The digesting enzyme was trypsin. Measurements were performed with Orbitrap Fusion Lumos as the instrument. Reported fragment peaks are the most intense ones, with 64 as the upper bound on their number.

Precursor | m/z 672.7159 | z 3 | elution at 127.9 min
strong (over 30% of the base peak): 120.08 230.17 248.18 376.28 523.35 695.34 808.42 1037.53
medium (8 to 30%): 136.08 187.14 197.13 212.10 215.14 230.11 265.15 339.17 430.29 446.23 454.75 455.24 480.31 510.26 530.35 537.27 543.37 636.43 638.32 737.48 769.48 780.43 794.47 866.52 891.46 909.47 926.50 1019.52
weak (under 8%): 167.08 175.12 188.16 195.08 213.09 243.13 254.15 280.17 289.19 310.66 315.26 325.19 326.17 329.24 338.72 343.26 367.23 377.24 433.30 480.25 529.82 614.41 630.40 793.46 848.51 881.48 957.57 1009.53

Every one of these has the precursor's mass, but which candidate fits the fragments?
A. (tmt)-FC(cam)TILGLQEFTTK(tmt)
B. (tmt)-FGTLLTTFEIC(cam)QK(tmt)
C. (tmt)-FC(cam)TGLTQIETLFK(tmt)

Answer: C

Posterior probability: 99%
Identified fragments: 120.08: Imm-F, 187.14: internal LT-CO, 197.13: internal LT-H2O, 212.10: internal TQ-H2O, 215.14: internal LT, 230.11: internal TQ, 230.17: cleaved tag, 243.13: internal IE, 376.28: y1, 377.24: b1, 523.35: y2, 537.27: b2, 636.43: y3, 638.32: b3, 695.34: b4, 737.48: y4, 780.43: a5, 808.42: b5, 848.51: y5-H2O, 866.52: y5, 881.48: a6, 891.46: b6-H2O, 909.47: b6, 1009.53: a7, 1019.52: b7-H2O, 1037.53: b7